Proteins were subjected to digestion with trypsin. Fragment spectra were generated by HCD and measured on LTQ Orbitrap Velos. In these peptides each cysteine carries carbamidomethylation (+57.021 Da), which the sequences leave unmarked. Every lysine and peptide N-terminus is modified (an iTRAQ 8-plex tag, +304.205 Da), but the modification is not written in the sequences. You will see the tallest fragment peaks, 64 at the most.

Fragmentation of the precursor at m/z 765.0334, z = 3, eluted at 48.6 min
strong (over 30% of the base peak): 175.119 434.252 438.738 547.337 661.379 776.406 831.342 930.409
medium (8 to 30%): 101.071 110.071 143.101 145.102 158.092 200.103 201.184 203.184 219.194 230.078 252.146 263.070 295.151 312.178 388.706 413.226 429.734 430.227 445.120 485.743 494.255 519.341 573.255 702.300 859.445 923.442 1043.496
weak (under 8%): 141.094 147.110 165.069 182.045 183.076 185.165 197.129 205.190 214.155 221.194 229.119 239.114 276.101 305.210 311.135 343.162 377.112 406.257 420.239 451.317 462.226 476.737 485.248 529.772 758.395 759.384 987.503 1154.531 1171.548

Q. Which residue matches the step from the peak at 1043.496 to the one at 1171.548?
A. With a residue mass of 128.059, glutamine (Q) matches the gap of 128.052.

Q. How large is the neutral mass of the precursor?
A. (m/z − 1.00728) × 3 = 2292.078 Da.

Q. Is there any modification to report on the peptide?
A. Reportable modification: yes; oxidation on M5.

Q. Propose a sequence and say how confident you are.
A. ELNDM(ox)QAQLVEECTHR
Posterior probability: 0.99
Next best: -

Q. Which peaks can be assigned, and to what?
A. {"y1": 175.119, "y2": 312.178, "y3": 413.226, "y4": 573.255, "y5": 702.300, "y6": 831.342, "y7": 930.409, "y8": 1043.496, "y9": 1171.548, "b1": 434.252, "b2": 547.337, "b3": 661.379, "b4": 776.406, "b5": 923.442, "y1-NH3": 158.092, "y2-NH3": 295.151, "y9-NH3": 1154.531, "b4-H2O": 758.395, "b5-CH4SO": 859.445, "b6-CH4SO": 987.503, "a1": 406.257, "a2": 519.341, "internal QA": 200.103, "internal VE": 229.119, "internal ND": 230.078, "internal TH": 239.114, "internal DM(ox)": 263.070, "internal M(ox)Q": 276.101, "internal LND": 343.162, "internal NDM(ox)": 377.112, "imm Q": 101.071, "imm H": 110.071, "cleaved tag": 305.210}